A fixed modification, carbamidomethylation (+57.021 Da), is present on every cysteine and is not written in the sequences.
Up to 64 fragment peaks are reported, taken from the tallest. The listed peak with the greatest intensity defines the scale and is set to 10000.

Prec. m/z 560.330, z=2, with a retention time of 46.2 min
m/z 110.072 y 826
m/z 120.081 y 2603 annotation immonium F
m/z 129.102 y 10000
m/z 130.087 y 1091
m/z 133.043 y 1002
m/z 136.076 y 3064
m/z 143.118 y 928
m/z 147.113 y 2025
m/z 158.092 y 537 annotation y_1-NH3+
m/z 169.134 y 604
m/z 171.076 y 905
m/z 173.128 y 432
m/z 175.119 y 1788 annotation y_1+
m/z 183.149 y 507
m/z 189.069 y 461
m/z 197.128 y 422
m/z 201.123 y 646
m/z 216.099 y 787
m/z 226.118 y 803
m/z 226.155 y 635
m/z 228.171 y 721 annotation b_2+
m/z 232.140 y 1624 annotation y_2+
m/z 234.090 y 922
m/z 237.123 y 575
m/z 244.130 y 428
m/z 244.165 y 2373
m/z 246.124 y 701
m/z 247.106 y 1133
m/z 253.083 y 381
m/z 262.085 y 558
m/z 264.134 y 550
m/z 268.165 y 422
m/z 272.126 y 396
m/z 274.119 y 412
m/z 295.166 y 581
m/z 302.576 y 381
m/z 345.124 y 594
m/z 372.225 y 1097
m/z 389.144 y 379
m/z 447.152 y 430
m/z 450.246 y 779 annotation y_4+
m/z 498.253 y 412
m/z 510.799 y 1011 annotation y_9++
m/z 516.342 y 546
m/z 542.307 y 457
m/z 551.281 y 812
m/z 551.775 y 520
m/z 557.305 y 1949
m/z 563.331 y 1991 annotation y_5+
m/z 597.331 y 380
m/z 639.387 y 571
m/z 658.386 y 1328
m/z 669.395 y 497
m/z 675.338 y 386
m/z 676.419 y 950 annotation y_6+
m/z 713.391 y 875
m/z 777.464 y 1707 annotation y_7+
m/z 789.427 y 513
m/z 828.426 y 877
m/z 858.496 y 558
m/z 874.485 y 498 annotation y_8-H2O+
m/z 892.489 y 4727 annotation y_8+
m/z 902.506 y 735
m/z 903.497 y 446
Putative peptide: VKDTIIFAGR
Reliability: confident
PTMs: none; Chemical formula: C51H86N14O14; Monoisotopic mass: 1118.6448 Da; Share of listed intensity explained: 28%; Bond coverage: 8 of 9; Measured neutral mass: 1118.645 Da; Order taken from the database: F7-A8

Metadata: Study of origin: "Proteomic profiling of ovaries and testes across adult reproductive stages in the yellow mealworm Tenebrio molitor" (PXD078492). organism=Tenebrio molitor. Experimental condition: material: ovary; time: 1 days post-eclosion. The digesting enzyme was trypsin. The mass spectrometer used was Q Exactive HF, with HCD as the fragmentation method.